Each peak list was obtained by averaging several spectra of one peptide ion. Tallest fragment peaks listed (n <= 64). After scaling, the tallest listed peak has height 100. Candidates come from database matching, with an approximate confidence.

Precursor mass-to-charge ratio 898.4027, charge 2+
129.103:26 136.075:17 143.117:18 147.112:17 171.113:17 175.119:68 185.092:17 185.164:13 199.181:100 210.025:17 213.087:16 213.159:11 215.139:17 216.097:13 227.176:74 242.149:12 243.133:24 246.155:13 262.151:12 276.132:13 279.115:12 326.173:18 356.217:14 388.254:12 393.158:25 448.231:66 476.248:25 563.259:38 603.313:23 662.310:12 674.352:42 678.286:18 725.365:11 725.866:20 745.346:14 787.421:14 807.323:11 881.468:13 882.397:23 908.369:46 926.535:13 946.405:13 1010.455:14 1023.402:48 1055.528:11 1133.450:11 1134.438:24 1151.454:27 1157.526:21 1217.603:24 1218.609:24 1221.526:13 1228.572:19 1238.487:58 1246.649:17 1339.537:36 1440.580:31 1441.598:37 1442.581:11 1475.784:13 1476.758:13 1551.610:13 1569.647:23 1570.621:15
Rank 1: LLETTSQDTEDDWSR
Certainty: confident
Close rivals: n/a
Theoretical neutral mass: 1794.7908 Da; Matched intensity: 55%; Backbone bonds with an ion: 13 of 14; Taxon: Escherichia coli
Explained peaks: y1 (175.119) | y2 (262.151) | y3 (448.231) | y4 (563.259) | y5 (678.286) | y6 (807.323) | y7 (908.369) | y8 (1023.402) | y9 (1151.454) | y10 (1238.487) | y11 (1339.537) | y12 (1440.580) | y13 (1569.647) | b2 (227.176) | b3 (356.217) | y9-H2O (1133.450) | y9-NH3 (1134.438) | y13-H2O (1551.610) | a2 (199.181) | int LE-CO (215.139) | int SQ (216.097) | int LE (243.133) | y12 13C (1441.598) | y12 13C2 (1442.581)

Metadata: The sample under study is from Escherichia coli. Fragmentation used: HCD.